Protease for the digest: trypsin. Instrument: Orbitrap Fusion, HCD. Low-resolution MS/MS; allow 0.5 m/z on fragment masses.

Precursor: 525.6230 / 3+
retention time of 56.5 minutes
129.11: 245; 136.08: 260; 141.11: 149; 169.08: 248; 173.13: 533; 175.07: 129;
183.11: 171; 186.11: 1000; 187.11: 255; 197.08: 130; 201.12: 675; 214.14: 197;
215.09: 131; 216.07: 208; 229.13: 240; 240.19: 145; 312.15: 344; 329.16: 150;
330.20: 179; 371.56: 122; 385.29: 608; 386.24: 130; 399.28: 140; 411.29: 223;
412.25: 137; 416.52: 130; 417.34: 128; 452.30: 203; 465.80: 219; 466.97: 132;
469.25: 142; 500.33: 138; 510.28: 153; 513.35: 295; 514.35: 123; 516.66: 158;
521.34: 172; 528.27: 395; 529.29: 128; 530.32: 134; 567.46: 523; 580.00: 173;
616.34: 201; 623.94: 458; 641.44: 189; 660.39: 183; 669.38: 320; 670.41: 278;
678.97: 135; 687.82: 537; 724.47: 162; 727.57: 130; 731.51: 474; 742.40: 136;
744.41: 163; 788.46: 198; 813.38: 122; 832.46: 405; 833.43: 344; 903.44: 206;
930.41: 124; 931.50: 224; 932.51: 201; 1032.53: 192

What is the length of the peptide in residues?
It has 14 residues.

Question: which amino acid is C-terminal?
It is arginine (R).

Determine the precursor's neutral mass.
Applying (m/z − 1.00728) × 3 yields 1573.847 Da.

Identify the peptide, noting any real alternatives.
{"LSGALTEDQFKPLR": "99%"}

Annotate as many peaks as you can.
y1 (175.07) | y3 (385.29) | y4 (513.35) | y5 (660.39) | y6 (788.46) | y7 (903.44) | y7(2+) (452.30) | y8 (1032.53) | y8(2+) (516.66) | y9(2+) (567.46) | y10(2+) (623.94) | y10(3+) (416.52) | y12(2+) (687.82) | y13(2+) (731.51) | b2 (201.12) | b4 (329.16) | b2-H2O (183.11) | b3-H2O (240.19) | a2 (173.13) | y3 isotope (386.24) | y4 isotope (514.35)

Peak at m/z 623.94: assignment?
That's y10(2+) at m/z 623.94, in other words the last 10 residues (LTEDQFKPLR), charge 2+.

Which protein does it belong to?
Sulfite reductase (NS258_14475, A0A147J5Q6, Sphingomonas sanguinis), residues 27 to 40 (shared; other genes: 4).

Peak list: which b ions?
b2 and b4.